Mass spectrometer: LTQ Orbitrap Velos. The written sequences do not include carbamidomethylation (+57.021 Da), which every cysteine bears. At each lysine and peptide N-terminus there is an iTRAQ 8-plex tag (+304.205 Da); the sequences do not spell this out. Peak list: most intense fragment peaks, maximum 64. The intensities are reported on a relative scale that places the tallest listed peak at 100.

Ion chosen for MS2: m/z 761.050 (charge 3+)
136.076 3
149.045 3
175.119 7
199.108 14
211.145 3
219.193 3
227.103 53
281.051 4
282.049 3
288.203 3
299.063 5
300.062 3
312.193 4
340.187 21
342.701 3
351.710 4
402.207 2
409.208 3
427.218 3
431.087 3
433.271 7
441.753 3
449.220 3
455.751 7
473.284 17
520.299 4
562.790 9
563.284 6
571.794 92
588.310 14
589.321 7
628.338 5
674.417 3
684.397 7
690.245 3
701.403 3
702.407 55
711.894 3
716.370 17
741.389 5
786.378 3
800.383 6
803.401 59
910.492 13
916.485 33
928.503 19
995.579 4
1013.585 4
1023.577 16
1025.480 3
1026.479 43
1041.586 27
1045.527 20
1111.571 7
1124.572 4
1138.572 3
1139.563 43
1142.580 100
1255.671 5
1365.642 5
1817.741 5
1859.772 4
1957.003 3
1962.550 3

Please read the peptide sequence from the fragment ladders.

For the precursor at m/z 761.050 in charge state 3+, the neutral mass is 2280.128 Da.

y series read C-terminus first; origin at water plus a proton (19.018):
y1 175.119: +156.101 = R
y2 288.203: +113.084 = L/I
y4 473.284: +185.081 = a mass that would fit A + N, or G + Q
y5 588.310: +115.026 = D
y6 716.370: +128.060 = Q
y7 803.401: +87.031 = S
y8 916.485: +113.084 = L/I
y9 1045.527: +129.042 = E
y10 1142.580: +97.053 = P
y11 1255.671: +113.091 = L/I
Delta (MH+ - last y): 1025.46 = a gap, left open

Beginning at a proton (1.007), read the b ions from the N-terminus:
b1 433.271: +432.264 = Q with the terminal +304.21
b2 520.299: +87.028 = S
b 800.383: +280.084 = a gap, left open
b 1026.479: +226.096 = a mass that would fit E + P
b 1139.563: +113.084 = L/I

Reading, N- to C-terminus: QS<280.084><226.096>LPELSQD<185.081>LR (unresolved stretches are given as masses). Each L may be isoleucine.

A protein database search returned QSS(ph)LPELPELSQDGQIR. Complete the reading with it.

280.084: S(ph)L, 280.082 by calculation
226.096: PE, 226.095 by calculation
185.081: GQ, 185.080 by calculation
The peptide's calculated mass is 2280.131 Da.

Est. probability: 0.90
Runners-up: QS(ph)SLPELPELSQDGQIR (confidence 0.05)
Fragment annotation, taking the likeliest candidate: 175.119 (y1) | 199.108 (internal-PE-28) | 211.145 (internal-LP) | 227.103 (internal-PE) | 288.203 (y2) | 340.187 (internal-LPE) | 402.207 (y7^2) | 427.218 (internal-PELS) | 433.271 (b1) | 473.284 (y4) | 520.299 (b2) | 562.790 (y10-18^2) | 563.284 (y10-17^2) | 571.794 (y10^2) | 588.310 (y5) | 589.321 (b3-98) | 628.338 (y11^2) | 702.407 (b4-98) | 716.370 (y6) | 741.389 (y13^2) | 786.378 (y7-17) | 800.383 (b4) | 803.401 (y7) | 916.485 (y8) | 928.503 (b6-98) | 1026.479 (b6) | 1041.586 (b7-98) | 1045.527 (y9) | 1111.571 (a7) | 1124.572 (y10-18) | 1139.563 (b7) | 1142.580 (y10) | 1255.671 (y11)